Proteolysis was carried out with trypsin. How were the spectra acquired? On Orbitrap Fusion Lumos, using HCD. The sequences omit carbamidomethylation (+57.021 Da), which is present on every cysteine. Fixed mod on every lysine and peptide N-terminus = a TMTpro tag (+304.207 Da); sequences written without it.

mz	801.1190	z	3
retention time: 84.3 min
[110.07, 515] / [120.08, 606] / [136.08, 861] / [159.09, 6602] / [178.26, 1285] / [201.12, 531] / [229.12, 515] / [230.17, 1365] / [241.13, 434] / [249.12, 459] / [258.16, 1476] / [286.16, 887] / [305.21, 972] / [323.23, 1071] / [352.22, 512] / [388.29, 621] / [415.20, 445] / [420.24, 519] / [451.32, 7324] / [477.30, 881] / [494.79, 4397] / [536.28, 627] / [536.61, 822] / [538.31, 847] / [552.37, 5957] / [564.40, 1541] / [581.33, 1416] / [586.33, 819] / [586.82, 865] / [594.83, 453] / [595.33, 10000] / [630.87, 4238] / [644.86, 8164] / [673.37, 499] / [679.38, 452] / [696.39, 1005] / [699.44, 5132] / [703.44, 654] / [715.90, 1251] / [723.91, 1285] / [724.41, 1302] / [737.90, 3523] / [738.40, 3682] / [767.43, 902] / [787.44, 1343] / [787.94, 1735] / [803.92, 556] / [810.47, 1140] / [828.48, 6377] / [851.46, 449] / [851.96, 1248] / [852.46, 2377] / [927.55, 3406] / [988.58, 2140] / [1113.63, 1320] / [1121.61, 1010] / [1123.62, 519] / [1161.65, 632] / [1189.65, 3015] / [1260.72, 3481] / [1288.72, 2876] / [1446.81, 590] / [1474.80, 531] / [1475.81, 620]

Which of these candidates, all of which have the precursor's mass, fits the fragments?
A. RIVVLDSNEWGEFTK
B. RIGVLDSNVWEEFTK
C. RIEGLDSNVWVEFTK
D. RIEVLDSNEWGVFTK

C, sequence RIEGLDSNVWVEFTK. Count the b and y ions that match: 6 for A, 6 for B, 19 for C and 6 for D.

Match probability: 99%
Explained peaks:
120.08	immonium F
159.09	immonium W
201.12	internal LD-CO
229.12	internal LD
249.12	internal FT
258.16	internal VW-CO
286.16	internal VW
305.21	whole tag
352.22	b3++
415.20	internal WVE
451.32	y1
494.79	b6++
538.31	b7++
552.37	y2
586.33	b8-H2O++
586.82	b8-NH3++
595.33	b8++
644.86	b9++
699.44	y3
703.44	b3
737.90	b10++
738.40	b10++ iso1
787.44	b11++
787.94	b11++ iso1
810.47	y4-H2O
828.48	y4
851.96	b12++
852.46	b12++ iso1
927.55	y5
988.58	b6
1113.63	y6
1161.65	a8
1189.65	b8
1260.72	a9
1288.72	b9
1446.81	a10
1474.80	b10
1475.81	b10 iso1